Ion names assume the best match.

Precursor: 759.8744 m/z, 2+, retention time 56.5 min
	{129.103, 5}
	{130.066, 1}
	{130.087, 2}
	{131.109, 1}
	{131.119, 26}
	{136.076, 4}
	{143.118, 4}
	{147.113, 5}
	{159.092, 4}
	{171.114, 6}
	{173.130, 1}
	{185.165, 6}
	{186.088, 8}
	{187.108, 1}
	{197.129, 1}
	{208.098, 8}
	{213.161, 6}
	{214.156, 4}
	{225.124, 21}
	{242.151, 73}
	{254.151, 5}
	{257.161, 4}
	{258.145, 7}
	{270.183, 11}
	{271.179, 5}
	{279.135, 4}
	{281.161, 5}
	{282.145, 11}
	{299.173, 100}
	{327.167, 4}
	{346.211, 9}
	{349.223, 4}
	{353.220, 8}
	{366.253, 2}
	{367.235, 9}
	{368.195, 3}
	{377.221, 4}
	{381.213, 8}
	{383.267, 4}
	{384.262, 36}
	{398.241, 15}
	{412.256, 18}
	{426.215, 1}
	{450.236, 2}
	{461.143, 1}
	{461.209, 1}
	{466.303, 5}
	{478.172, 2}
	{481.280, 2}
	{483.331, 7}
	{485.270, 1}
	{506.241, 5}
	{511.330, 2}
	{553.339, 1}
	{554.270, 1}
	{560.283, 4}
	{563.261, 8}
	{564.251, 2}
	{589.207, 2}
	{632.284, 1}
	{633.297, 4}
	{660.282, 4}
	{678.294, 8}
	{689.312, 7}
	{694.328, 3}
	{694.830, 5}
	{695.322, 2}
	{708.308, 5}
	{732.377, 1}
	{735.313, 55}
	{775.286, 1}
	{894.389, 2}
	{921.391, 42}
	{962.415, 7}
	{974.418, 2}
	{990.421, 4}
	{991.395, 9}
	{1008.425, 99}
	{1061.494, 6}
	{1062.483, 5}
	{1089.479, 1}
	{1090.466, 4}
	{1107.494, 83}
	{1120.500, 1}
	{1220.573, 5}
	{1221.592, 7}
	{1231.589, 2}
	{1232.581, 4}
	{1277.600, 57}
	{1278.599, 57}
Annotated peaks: 147.113 -> y1; 346.211 -> y3; 506.241 -> y4; 563.261 -> y5; 678.294 -> y6; 735.313 -> y7; 921.391 -> y8; 1008.425 -> y9; 1107.494 -> y10; 1220.573 -> y11; 1277.600 -> y12; 242.151 -> b2; 299.173 -> b3; 412.256 -> b4; 511.330 -> b5; 129.103 -> y1-H2O; 130.087 -> y1-NH3; 257.161 -> y2-H2O; 258.145 -> y2-NH3; 660.282 -> y6-H2O; 990.421 -> y9-H2O; 991.395 -> y9-NH3; 1089.479 -> y10-H2O; 1090.466 -> y10-NH3; 694.328 -> y13-H2O²⁺; 225.124 -> b2-NH3; 281.161 -> b3-H2O; 282.145 -> b3-NH3; 214.156 -> a2; 271.179 -> a3; 384.262 -> a4; 483.331 -> a5; 143.118 -> int. GI-CO; 171.114 -> int. GI; 185.165 -> int. IV-CO; 186.088 -> int. QG; 187.108 -> int. VS; 213.161 -> int. IV; 270.183 -> int. GIV; 398.241 -> int. QGIV; 159.092 -> imm(W); 694.830 -> y13-H2O²⁺ iso1; 1278.599 -> y12 iso1
Best candidate: LQGIVSWGS(fo)GC(cam)AQK, 90%
Formula: C65H103N19O21S | Mass error: +3.0 ppm | Share of listed intensity explained: 82% | Bonds covered: 11 of 13 | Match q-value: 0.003 | Protein match: Serine protease 1 (PRSS1, P00760) | Location: 210-223 | Neutral mass: 1517.734 Da

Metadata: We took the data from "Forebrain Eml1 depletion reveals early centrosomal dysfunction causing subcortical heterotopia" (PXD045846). Taxon: Mus musculus. Experimental condition: strain: Neuro2A; material: cells; genotype: BioID-EML1 T243A mutant; treatment: biotin; dose: 0.05 mM; extract: streptavidin pull-down of biotinylated proteins. The sample was digested using trypsin. Acquisition: HCD on Q Exactive.